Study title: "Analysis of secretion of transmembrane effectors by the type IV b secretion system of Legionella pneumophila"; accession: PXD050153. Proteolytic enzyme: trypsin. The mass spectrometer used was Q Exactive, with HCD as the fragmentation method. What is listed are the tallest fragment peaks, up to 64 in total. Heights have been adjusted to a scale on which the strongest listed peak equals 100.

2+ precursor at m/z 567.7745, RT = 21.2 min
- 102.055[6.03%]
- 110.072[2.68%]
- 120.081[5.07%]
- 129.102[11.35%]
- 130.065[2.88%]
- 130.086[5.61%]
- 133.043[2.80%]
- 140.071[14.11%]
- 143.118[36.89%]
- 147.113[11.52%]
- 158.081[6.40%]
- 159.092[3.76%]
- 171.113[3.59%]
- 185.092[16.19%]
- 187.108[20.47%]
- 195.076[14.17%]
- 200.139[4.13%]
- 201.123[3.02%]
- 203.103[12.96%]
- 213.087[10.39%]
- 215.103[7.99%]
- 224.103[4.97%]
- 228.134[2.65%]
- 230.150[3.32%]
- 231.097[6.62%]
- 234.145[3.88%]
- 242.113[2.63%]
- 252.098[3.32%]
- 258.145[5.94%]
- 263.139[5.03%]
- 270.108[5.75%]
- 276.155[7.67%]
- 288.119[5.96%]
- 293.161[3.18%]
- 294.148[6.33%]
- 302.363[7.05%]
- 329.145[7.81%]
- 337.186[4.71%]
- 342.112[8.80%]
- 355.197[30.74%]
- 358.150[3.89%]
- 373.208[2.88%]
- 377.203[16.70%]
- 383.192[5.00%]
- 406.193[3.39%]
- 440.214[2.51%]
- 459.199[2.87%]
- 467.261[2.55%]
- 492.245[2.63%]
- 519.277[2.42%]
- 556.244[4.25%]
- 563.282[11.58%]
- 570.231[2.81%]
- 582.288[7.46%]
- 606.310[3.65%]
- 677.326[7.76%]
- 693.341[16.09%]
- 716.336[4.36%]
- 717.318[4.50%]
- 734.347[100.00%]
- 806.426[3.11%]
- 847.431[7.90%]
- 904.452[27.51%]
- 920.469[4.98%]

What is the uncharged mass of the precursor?
A neutral mass of 1133.534 Da follows from (m/z − 1.00728) × 2.

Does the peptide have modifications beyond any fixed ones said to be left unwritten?
No modifications to list.

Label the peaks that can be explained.
102.055: a1 | 129.102: y1-H2O | 130.086: y1-NH3 | 143.118: int GI-CO | 147.113: y1 | 159.092: Imm-W | 171.113: int GI | 203.103: a2 | 213.087: b2-H2O | 228.134: int GIG | 231.097: b2 | 258.145: y2-H2O | 270.108: b3-H2O | 276.155: y2 | 288.119: b3 | 358.150: int GNW | 377.203: y3 | 383.192: b4-H2O | 440.214: b5-H2O | 459.199: int GNWT | 563.282: y4 | 677.326: y5 | 716.336: y6-H2O | 717.318: y6-NH3 | 734.347: y6 | 847.431: y7 | 904.452: y8

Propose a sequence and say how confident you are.
ETGIGNWTEK (0.99)

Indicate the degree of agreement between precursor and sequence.
The mass error is -0.8 ppm, as the calculated m/z is 567.7749.

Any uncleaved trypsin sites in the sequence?
Missed cleavages: none.